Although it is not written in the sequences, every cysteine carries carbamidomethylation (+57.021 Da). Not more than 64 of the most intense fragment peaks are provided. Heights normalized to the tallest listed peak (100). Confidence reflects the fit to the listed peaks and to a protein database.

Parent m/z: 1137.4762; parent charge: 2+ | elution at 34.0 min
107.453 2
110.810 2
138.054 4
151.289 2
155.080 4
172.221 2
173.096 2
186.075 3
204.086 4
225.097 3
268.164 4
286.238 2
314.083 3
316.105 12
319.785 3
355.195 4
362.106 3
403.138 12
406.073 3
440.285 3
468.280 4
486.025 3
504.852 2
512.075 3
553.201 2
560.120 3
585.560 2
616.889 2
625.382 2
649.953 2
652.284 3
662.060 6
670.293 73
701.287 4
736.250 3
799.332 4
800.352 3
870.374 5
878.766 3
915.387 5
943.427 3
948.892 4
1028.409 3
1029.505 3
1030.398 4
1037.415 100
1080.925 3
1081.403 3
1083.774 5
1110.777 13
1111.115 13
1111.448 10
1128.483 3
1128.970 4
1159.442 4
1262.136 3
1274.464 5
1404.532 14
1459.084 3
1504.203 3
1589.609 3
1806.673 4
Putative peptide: LSPGLGCTDVDECAEPGLSHC, near certain, 99%
Formula: C91H144N26O36S3; Calculated monoisotopic mass: 2272.9399 Da; Error: -0.9 ppm; Explained intensity: 63%; Backbone bonds with an ion: 13 of 20; Protein's organism: Homo sapiens; Order not shown by the fragments: P3-G4, G6-C7, T8-V10, P16-L18, H20-C21
Peak identities: 155.080 int. PG, 225.097 int. SH, 268.164 int. PGL, 316.105 y2+, 355.195 b4+, 403.138 y3+, 440.285 a5+, 468.280 b5+, 652.284 y6-H2O+, 670.293 y6+, 799.332 y7+, 870.374 y8+, 1028.409 y19-H2O++, 1030.398 y9+, 1037.415 y19++, 1080.925 y20++, 1128.483 precursor-H2O++, 1128.970 precursor-NH3++, 1159.442 y10+, 1274.464 y11+, 1589.609 y14+, 1806.673 y16+

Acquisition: The biological material was derived from Homo sapiens. The study characterizes chondroitin sulfate linkage and heavy-chain cross-linkage region glycopeptides of the inter-alpha-trypsin inhibitor complex (bikunin) from human plasma, urine and cerebrospinal fluid. Tryptic glycopeptides were enriched by strong anion exchange with stepwise NaCl elution, partially depolymerized with chondroitinase ABC, and analyzed by LC-MS/MS under varying HCD conditions, including sodium adduct analysis and beta elimination. Sample details: material: urine. How were the ions fragmented? By HCD.